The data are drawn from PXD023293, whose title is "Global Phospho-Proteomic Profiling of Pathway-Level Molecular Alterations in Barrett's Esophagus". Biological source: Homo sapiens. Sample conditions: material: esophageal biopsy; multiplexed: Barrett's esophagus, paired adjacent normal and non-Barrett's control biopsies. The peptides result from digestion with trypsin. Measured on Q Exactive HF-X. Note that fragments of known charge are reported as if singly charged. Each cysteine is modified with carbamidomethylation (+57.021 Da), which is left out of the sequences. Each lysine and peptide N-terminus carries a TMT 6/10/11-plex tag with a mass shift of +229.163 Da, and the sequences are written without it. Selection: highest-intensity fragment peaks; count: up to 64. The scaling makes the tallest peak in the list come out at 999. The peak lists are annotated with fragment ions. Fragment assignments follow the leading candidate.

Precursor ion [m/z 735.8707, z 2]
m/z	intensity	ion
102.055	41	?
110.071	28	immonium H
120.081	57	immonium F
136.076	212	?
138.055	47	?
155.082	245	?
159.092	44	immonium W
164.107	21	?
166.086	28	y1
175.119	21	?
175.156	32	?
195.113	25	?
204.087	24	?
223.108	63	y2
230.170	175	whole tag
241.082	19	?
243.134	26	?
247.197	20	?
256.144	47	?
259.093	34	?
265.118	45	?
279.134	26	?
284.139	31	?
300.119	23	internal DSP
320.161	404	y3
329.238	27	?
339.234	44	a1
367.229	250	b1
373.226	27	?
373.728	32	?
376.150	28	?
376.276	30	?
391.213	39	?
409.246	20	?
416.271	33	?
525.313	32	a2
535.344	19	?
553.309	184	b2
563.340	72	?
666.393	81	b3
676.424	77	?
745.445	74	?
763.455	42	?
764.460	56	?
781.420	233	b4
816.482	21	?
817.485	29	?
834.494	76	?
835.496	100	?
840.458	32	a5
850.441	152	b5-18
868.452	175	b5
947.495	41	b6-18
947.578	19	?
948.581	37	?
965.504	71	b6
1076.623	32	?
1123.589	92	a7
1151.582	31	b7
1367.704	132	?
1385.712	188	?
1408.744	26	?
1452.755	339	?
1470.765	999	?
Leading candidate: HWLDSPWPGF
Estimated confidence: 99%
Other possibilities: none found
Modifications: only the fixed ones
Elemental formula: C70[13C]4H96N15[15N]O16
Calculated monoisotopic mass: 1469.7295 Da
Error: -1.8 ppm
Bonds covered: 9 of 9
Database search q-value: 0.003
Precursor neutral mass: 1469.727 Da